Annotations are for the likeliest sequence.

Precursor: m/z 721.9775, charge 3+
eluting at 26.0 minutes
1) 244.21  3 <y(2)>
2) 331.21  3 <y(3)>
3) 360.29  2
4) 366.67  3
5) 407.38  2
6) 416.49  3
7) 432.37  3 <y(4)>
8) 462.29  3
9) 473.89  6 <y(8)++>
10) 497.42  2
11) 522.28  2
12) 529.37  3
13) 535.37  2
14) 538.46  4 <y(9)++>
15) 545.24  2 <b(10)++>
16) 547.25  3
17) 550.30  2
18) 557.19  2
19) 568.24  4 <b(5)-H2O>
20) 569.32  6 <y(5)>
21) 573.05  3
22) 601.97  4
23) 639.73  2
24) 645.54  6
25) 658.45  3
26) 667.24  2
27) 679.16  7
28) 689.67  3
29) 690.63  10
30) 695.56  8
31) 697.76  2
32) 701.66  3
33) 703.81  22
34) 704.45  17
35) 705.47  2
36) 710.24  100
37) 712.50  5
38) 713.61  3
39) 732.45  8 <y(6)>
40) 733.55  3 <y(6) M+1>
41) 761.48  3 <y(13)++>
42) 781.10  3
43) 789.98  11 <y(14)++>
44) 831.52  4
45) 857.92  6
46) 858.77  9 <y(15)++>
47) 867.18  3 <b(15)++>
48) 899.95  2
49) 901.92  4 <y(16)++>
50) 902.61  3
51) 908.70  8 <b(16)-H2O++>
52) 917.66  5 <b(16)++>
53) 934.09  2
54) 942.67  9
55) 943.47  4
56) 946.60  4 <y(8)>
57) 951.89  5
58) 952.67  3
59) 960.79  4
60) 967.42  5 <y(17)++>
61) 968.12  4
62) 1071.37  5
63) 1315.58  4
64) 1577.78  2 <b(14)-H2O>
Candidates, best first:
* ETMSHGSTEEEDVYHTSPK (prob. 99%)
PTMs: none | Mass error: +2.0 ppm | Share of listed intensity explained: 25% | Backbone bonds with an ion: 12 of 18 | Organism: Magallana gigas | Stretches of unproven order: E1-T2, S7-E10, D12-V13, P18-K19

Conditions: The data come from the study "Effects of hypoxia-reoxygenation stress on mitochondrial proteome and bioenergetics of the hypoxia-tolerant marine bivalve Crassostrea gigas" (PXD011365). The analysed material came from Magallana gigas. Gill mitochondria isolated; total proteins separated by 1D PAGE and in-gel trypsin digested (LTQ Orbitrap Classic), or phosphoproteins enriched with Pro-Q Diamond, short 1D PAGE cleanup, in-gel digestion, StageTips; C18 nanoLC, data-dependent CID MS/MS on LTQ Orbitrap Velos. Experimental condition: material: gill mitochondria. Peptides were produced with trypsin as the protease. The spectra were recorded with CID fragmentation. MS2 resolution: low (0.5 m/z tolerance).